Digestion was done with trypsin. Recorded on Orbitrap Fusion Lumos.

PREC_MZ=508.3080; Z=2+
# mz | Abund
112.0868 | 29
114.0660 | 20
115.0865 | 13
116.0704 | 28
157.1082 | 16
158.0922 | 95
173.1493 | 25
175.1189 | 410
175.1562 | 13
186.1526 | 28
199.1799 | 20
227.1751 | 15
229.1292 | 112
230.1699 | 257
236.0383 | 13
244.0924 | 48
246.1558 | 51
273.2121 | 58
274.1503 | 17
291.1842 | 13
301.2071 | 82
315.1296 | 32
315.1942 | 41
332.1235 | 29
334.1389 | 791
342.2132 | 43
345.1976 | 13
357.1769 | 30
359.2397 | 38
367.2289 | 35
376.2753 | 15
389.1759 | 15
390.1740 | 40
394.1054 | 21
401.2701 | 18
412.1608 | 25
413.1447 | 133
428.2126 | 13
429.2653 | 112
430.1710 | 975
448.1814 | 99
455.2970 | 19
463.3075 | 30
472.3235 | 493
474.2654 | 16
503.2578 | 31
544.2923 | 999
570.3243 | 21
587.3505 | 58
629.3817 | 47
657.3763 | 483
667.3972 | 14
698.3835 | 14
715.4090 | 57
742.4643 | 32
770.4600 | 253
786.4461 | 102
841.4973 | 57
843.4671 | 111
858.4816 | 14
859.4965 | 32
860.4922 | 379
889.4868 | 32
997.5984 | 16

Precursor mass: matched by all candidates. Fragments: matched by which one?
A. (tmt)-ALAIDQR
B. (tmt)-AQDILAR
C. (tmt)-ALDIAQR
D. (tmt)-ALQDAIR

Candidate B. The b and y ions that match come to 4 for A, 12 for B, 4 for C and 7 for D.

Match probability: 99%
Marked peaks:
175.1189,y1+
246.1558,y2+
359.2397,y3+
472.3235,y4+
587.3505,y5+
715.4090,y6+
301.2071,b1+
429.2653,b2+
544.2923,b3+
657.3763,b4+
770.4600,b5+
841.4973,b6+
157.1082,y1-H2O+
158.0922,y1-NH3+
229.1292,y2-NH3+
342.2132,y3-NH3+
455.2970,y4-NH3+
570.3243,y5-NH3+
698.3835,y6-NH3+
273.2121,a1+
401.2701,a2+
629.3817,a4+
742.4643,a5+
199.1799,internal-IL-CO
227.1751,internal-IL
244.0924,internal-QD
357.1769,internal-QDI
112.0868,R-NH3 immonium
230.1699,cleaved tag